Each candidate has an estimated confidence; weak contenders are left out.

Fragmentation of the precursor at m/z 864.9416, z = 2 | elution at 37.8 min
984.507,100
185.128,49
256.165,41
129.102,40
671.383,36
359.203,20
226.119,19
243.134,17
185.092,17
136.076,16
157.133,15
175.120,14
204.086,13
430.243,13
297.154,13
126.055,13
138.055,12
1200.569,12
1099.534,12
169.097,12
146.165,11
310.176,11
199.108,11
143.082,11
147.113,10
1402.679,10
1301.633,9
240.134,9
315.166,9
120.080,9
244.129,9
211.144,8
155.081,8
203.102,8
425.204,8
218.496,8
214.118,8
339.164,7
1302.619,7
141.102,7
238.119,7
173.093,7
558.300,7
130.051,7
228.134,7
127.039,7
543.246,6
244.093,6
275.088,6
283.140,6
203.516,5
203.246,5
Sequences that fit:
- IAAATTTDPTDLQAPSR (prob. 99%)
PTMs: none
Formula: C72H121N21O28
Theoretical neutral mass: 1727.8690 Da
Explained intensity: 63%
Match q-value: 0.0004
Precursor neutral mass: 1727.869 Da
Marked peaks: 175.120 (y1 +R), 359.203 (y3 +PS), 430.243 (y4 +A), 558.300 (y5 +Q), 671.383 (y6 +L), 984.507 (y9 +PTD), 1099.534 (y10 +D), 1301.633 (y12 +TT), 1402.679 (y13 +T), 185.128 (b2 +IA), 256.165 (b3 +A), 157.133 (a2), 141.102 (int(AP-CO)), 143.082 (int(AA)), 155.081 (int(AT-H2O)), 169.097 (int(AP)), 173.093 (int(AT)), 185.092 (int(PS)), 199.108 (int(PT)), 203.102 (int(TT)), 214.118 (int(AAA)), 226.119 (int(AAT-H2O)), 244.129 (int(AAT)), 297.154 (int(QAP)), 315.166 (int(AAAT))

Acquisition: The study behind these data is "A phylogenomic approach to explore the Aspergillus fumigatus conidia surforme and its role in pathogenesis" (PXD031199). Experimental condition: material: conidial surface peptides (trypsin shaving); medium: potato dextrose agar. For digestion, trypsin was used. MS/MS acquired on Q Exactive HF.